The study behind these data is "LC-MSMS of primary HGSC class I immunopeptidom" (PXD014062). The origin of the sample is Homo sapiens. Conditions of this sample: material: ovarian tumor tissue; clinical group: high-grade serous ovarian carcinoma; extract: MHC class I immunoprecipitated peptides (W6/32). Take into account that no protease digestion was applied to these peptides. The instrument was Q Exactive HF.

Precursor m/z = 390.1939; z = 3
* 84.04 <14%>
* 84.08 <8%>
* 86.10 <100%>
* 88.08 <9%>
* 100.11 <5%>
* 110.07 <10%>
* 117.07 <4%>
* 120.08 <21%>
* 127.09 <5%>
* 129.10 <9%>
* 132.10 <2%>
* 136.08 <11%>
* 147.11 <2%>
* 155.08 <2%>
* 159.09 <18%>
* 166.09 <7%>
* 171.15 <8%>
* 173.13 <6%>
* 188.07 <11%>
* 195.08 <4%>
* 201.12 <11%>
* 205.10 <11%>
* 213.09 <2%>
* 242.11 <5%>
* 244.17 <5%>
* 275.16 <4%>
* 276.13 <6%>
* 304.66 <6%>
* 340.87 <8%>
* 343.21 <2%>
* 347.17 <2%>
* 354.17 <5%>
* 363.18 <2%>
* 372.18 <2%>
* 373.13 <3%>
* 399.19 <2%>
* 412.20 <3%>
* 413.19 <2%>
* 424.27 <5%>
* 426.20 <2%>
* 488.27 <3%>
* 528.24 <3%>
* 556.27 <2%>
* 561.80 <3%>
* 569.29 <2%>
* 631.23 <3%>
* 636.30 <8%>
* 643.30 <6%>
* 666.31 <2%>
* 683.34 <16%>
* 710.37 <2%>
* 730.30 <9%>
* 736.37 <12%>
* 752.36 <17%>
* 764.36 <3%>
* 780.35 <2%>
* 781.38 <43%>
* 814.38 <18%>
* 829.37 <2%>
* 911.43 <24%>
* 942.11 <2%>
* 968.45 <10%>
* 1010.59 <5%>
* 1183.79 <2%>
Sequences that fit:
1. ISGPMNRHAW (0.99)
Elemental formula: C51H77N17O13S; Calculated mass: 1167.5607 Da; Share of listed intensity explained: 48%; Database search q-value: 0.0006; Protein: Uroplakin-1b (UPK1B, O75841); Protein positions: 222-231; Protein's organism: Homo sapiens
Peak labels: 86.10 is imm(L/I); 911.43 is y7; 159.09 is imm(W); 814.38 is y6; 683.34 is y5; 205.10 is y1; 201.12 is b2; 110.07 is imm(H); 968.45 is y8; 636.30 is int(PMNRH); 276.13 is y2; 173.13 is a2; 242.11 is int(SGP); 127.09 is int(GP-CO); 528.24 is y9^2; 155.08 is int(GP); 666.31 is y5-NH3; 413.19 is y3; 569.29 is y4